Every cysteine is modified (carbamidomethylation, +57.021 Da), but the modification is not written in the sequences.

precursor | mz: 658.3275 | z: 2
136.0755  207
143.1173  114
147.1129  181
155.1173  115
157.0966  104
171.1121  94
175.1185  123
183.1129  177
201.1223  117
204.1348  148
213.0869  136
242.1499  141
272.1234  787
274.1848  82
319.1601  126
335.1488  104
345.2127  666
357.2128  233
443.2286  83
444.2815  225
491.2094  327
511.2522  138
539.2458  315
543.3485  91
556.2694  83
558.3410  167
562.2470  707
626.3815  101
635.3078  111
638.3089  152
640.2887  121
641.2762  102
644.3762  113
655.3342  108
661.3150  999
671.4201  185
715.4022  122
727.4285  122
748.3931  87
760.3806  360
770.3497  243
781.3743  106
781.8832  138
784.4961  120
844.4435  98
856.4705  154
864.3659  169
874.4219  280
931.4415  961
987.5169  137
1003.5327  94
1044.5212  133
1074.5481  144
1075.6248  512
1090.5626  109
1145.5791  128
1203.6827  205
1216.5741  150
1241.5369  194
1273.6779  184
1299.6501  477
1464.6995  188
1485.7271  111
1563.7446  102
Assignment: VGDLGNVVAGDDGK
ID confidence: 99%
PTMs: none | Elemental formula: C54H90N16O22 | Calculated mass: 1314.6416 Da | Mass error: -0.8 ppm | Matched intensity: 45% | Bonds covered: 12 of 13 | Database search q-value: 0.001 | Organism: Nematostella vectensis | Neutral mass: 1314.640 Da | Order taken from the database: G10-D11
Assigned peaks:
147.11  y1
204.13  y2
319.16  y3
491.21  y5
562.25  y6
661.32  y7
760.38  y8
874.42  y9
931.44  y10
1044.52  y11
1216.57  y13
157.10  b2
272.12  b3
556.27  b6
655.33  b7
539.25  b6-NH3
638.31  b7-NH3
143.12  int(LG-CO)
171.11  int(LG)

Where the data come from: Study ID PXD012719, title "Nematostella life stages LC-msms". Source species: Nematostella vectensis. The proteins underwent trypsin digestion. Acquisition instrument: Q Exactive. Multiply charged fragments may be listed at their singly charged m/z, since the data were charge-deconvoluted.